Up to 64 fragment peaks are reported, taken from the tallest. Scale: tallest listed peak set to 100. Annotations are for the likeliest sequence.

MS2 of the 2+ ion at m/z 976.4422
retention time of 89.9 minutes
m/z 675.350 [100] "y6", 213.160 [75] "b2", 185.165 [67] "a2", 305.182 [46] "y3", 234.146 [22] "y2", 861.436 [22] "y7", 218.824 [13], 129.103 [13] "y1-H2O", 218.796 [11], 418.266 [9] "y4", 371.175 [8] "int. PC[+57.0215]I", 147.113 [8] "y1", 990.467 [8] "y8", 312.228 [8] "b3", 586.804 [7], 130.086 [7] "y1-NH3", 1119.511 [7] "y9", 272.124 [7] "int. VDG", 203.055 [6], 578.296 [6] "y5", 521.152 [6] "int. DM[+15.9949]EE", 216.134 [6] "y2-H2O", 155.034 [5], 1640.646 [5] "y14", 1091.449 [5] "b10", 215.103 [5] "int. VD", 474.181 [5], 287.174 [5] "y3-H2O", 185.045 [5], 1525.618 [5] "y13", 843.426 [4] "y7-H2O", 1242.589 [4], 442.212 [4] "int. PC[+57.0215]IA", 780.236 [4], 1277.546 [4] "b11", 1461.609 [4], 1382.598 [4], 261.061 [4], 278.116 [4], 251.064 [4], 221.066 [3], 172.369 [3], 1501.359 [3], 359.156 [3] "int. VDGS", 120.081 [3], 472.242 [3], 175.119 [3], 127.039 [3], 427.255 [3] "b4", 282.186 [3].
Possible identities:
1. VIVDGSDM[+15.9949]EEWPC[+57.0215]IASK, probability 99%
Calculated mass: 1950.8703 Da
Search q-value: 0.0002
Measured neutral mass: 1950.870 Da
Residues whose order the peaks leave open: V1-I2, G5-M8

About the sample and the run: Taxonomy: Homo sapiens. Experimental condition: material: induced regulatory CD4+ T cells; treatment: UV crosslinking; extract: oligo-dT RNA interactome capture eluate, RNase treated. Cleavage enzyme: trypsin. The mass spectrometer used was Q Exactive HF, with HCD as the fragmentation method.